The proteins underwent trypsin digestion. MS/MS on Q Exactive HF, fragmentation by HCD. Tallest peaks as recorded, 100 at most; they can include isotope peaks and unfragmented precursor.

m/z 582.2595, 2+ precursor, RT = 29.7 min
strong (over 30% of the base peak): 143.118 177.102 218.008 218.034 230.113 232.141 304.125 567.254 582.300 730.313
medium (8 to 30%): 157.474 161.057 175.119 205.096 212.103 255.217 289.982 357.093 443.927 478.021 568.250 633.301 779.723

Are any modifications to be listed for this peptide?
No, none.

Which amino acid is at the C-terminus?
The residue is arginine (R).

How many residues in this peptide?
Residue count: 10.

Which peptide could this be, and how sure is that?
GFTQYGYDGR - 99%

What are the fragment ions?
175.119 is y1, 177.102 is a2, 205.096 is b2, 232.141 is y2, 567.254 is y5, 730.313 is y6

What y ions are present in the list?
y1, y2, y5 and y6.

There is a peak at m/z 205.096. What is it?
m/z 205.096 is due to b2, that is, the first 2 residues (GF), charge 1+.

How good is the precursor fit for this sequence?
Calculated m/z 582.2594 implies an error of +0.1 ppm.

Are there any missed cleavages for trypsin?
The peptide contains none.